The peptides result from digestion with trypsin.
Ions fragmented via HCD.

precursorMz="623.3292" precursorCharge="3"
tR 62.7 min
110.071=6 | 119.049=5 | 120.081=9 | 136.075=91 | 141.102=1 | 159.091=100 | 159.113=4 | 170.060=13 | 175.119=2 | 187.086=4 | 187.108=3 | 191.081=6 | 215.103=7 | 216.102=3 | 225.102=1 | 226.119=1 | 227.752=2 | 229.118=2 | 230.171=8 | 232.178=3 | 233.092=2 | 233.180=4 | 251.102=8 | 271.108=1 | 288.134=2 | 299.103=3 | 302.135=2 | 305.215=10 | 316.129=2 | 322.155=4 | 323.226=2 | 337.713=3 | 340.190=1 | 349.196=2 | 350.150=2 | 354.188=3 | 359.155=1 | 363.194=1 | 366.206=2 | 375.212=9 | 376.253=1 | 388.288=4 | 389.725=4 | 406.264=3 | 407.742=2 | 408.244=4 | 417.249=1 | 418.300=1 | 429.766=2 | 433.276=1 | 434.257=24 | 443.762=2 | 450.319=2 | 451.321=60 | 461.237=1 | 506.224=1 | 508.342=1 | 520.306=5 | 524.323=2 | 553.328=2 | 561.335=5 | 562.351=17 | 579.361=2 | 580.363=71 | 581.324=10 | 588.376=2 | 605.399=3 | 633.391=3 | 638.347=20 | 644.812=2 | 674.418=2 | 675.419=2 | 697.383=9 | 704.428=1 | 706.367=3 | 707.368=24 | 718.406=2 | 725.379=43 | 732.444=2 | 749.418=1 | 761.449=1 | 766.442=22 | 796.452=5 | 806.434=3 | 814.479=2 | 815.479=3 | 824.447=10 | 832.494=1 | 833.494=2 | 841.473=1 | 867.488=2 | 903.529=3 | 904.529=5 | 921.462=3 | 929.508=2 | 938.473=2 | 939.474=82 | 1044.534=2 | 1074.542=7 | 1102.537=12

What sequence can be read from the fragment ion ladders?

The precursor ion at m/z 623.3292 carries charge 3+, so its neutral mass is 1866.966 Da.

y series | from C-terminus | start H2O + H+ (19.018):
y1 451.321: +432.303 = K(+304.21)
y2 580.363: +129.042 = E
y3 766.442: +186.079 = W
y4 929.508: +163.066 = Y
y5 1044.534: +115.026 = D
Going from the last y ion to the whole peptide (MH+): 823.44 = unidentified residues

b ions: N-terminus first, starting mass one proton (1.007):
b1 434.257: +433.250 = E with the terminal +304.21
b2 581.324: +147.067 = F
b3 638.347: +57.023 = G
b4 725.379: +87.032 = S
b5 824.447: +99.068 = V
b6 939.474: +115.027 = D
b7 1102.537: +163.063 = Y
From the last b ion to the whole peptide (MH+ - H2O): 747.43 = unidentified residues

The peptide assignment is [TMTpro]-EFGSVDYWEK[TMTpro], for which the calculated mass is 1866.965 Da.

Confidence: firm
Peaks accounted for: 451.321 -> y1, 580.363 -> y2, 766.442 -> y3, 929.508 -> y4, 1044.534 -> y5, 434.257 -> b1, 581.324 -> b2, 638.347 -> b3, 725.379 -> b4, 824.447 -> b5, 939.474 -> b6, 1102.537 -> b7, 562.351 -> y2-H2O, 749.418 -> y3-NH3, 375.212 -> y3-NH3++, 707.368 -> b4-H2O, 806.434 -> b5-H2O, 921.462 -> b6-H2O, 406.264 -> a1, 553.328 -> a2, 697.383 -> a4, 796.452 -> a5, 1074.542 -> a7, 159.113 -> internal SV-CO, 187.108 -> internal SV, 215.103 -> internal VD, 288.134 -> internal WE-CO, 302.135 -> internal SVD, 316.129 -> internal WE, 322.155 -> internal YW-CO, 350.150 -> internal YW, 359.155 -> internal GSVD, 120.081 -> immonium F, 136.075 -> immonium Y, 159.091 -> immonium W, 305.215 -> tag ion